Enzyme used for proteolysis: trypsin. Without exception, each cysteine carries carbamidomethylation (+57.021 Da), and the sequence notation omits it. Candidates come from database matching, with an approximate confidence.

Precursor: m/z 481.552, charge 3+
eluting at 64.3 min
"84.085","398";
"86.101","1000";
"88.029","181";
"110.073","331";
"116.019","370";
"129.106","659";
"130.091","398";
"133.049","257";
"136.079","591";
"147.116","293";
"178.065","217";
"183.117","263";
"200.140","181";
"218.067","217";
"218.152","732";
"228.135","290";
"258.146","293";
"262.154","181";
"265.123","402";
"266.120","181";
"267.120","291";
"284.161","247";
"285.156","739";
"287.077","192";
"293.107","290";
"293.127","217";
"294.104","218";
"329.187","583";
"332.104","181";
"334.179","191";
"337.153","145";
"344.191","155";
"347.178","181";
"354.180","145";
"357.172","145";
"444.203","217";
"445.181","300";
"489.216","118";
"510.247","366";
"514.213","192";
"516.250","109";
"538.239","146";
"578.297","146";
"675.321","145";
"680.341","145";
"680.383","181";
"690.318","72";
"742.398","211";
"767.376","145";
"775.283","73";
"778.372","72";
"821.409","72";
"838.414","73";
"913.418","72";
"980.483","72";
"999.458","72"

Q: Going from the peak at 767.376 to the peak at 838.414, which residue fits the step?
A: Gap: 71.038 | Match: alanine (A) | Residue mass: 71.037

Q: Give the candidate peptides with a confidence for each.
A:
#1 LNGCCASGLYEAK, probability 0.99

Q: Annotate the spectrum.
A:
- y2, 218.152
- y4, 510.247
- y7, 767.376
- y8, 838.414
- b2, 228.135
- b3, 285.156
- b4, 445.181
- y3-H2O, 329.187
- y8-NH3, 821.409
- a2, 200.140

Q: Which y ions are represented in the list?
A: y2, y4, y7 and y8.